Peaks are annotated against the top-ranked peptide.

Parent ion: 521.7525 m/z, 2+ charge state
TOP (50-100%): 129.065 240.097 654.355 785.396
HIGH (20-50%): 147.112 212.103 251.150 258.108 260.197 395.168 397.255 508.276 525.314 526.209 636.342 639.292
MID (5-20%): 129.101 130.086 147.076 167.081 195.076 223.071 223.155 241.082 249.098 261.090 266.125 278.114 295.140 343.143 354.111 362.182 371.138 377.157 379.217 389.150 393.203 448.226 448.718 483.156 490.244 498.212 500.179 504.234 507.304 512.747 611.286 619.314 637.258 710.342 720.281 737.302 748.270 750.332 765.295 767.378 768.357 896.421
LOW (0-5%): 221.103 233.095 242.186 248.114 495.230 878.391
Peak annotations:
| m/z | ion |
|---|---|
| 147.11 | y1+ |
| 260.20 | y2+ |
| 397.26 | y3+ |
| 525.31 | y4+ |
| 654.36 | y5+ |
| 785.40 | y6+ |
| 393.20 | y6++ |
| 258.11 | b2+ |
| 389.15 | b3+ |
| 129.10 | y1-H2O+ |
| 130.09 | y1-NH3+ |
| 242.19 | y2-H2O+ |
| 507.30 | y4-H2O+ |
| 636.34 | y5-H2O+ |
| 896.42 | y7-NH3+ |
| 448.23 | y7-H2O++ |
| 448.72 | y7-NH3++ |
| 240.10 | b2-H2O+ |
| 241.08 | b2-NH3+ |
| 371.14 | b3-H2O+ |
| 500.18 | b4-H2O+ |
| 765.30 | b6-H2O+ |
| 512.75 | precursor-H2O++ |
| 223.16 | int(HL-CO) |
| 233.10 | int(ME-CO) |
| 251.15 | int(HL) |
| 261.09 | int(ME) |
| 266.13 | int(QH) |
| 377.16 | int(EQH-H2O) |
| 395.17 | int(EQH) |
| 526.21 | int(MEQH) |
Candidate peptides:
1) EQMEQHLK - firm, 99%
Theoretical neutral mass: 1041.4913 Da | Intensity explained: 64% | Backbone bonds with an ion: 6 of 7 | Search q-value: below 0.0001 | Species: Mus musculus | Neutral mass: 1041.490 Da | Order taken from the database: E1-Q2

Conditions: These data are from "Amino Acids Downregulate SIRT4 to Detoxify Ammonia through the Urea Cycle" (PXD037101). Sample source (organism): Mus musculus. Sample details: material: liver; extract: carbamyl-lysine peptide immunoenrichment. The peptides result from digestion with trypsin. The instrument was Orbitrap Fusion Lumos, and the fragmentation method was HCD.